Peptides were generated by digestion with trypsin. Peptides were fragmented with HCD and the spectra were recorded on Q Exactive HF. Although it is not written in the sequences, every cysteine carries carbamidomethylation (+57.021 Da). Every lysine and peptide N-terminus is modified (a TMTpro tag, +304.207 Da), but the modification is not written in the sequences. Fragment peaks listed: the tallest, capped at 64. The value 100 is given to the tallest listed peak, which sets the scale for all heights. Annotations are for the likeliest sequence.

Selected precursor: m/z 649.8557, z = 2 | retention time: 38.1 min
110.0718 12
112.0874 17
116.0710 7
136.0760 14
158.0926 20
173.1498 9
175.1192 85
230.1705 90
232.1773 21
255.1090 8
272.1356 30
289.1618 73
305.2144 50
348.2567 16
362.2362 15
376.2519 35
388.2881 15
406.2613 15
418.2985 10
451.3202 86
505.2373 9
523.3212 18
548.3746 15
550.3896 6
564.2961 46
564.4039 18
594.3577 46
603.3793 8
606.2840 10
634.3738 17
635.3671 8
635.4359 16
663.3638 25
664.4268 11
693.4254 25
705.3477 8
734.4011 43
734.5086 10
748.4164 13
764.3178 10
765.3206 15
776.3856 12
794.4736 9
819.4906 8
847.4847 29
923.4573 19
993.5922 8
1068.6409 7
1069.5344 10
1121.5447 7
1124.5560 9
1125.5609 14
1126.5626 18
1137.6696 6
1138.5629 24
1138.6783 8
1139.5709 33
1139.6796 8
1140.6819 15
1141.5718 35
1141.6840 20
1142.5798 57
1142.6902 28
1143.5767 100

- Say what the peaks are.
  175.1192 y1
289.1618 y2
505.2373 y4
606.2840 y5
705.3477 y6
776.3856 y7
923.4573 y8
376.2519 b1
523.3212 b2
594.3577 b3
693.4254 b4
794.4736 b5
158.0926 y1-NH3
272.1356 y2-NH3
348.2567 a1
112.0874 immonium R-NH3
305.2144 tag ion

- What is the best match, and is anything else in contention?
  AFAVTSENR
ID confidence: 0.99

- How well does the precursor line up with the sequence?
  The calculated m/z comes out at 649.8548, for an error of +1.3 ppm.

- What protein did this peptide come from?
  Multiple inositol polyphosphate phosphatase 1 (AT9943_LOCUS815, A0A7G2DS08), residues 190 to 198; the same sequence is also encoded elsewhere (other genes: 2).